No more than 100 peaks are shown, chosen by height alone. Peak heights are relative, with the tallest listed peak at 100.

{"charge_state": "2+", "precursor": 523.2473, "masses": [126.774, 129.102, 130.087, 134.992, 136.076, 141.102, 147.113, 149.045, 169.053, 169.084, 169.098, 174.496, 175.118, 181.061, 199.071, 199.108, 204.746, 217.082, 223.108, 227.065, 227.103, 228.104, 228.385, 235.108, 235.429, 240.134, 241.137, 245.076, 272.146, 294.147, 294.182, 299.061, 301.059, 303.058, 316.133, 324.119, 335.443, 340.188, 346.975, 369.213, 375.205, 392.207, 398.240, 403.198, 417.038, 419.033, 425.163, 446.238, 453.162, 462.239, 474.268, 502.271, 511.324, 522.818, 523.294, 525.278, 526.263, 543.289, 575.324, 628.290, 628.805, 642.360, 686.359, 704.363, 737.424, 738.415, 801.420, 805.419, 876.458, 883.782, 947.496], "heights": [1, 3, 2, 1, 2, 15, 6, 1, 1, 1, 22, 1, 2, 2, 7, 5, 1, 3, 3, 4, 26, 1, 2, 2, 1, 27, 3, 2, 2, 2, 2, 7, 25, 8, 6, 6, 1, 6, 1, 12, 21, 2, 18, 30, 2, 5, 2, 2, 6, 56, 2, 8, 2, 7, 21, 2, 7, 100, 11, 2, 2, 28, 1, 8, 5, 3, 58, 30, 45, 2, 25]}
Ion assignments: {"147.113": "y1+", "294.147": "y2+", "462.239": "y4+", "575.324": "y5+", "704.363": "y6+", "801.420": "y7+", "245.076": "b2+", "129.102": "y1-H2O+", "130.087": "y1-NH3+", "398.240": "y4-CH4SO+", "223.108": "y4-NH3++", "511.324": "y5-CH4SO+", "686.359": "y6-H2O+", "737.424": "y7-CH4SO+", "392.207": "y7-H2O++", "227.065": "b2-H2O+", "324.119": "b3-H2O+", "453.162": "b4-H2O+", "217.082": "a2+", "316.133": "internal PAM[Oxidation]", "340.188": "internal PEI"}
Putative IDs:
- EDPEIPAM[Oxidation]K	0.99
Chemical formula: C44H72N10O17S | Theoretical neutral mass: 1044.4798 Da | Error: +0.3 ppm | Matched intensity: 28% | Backbone bonds with an ion: 6 of 8 | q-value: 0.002 | Order not shown by the fragments: E1-D2, P6-A7

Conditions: Species in the dataset: Spodoptera frugiperda and Trichoplusia ni. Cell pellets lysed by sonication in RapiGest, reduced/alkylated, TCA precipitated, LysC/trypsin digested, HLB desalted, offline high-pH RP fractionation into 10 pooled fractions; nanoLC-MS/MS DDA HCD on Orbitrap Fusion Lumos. Recorded for this sample: strain: High Five; material: cells; extract: tryptic peptides, high pH reversed-phase prefractionated; method: MaxQuant Andromeda peak list, HCD FTMS. Proteins were proteolysed with trypsin. Fragments with a clear isotope pattern were recalculated as singly charged ions.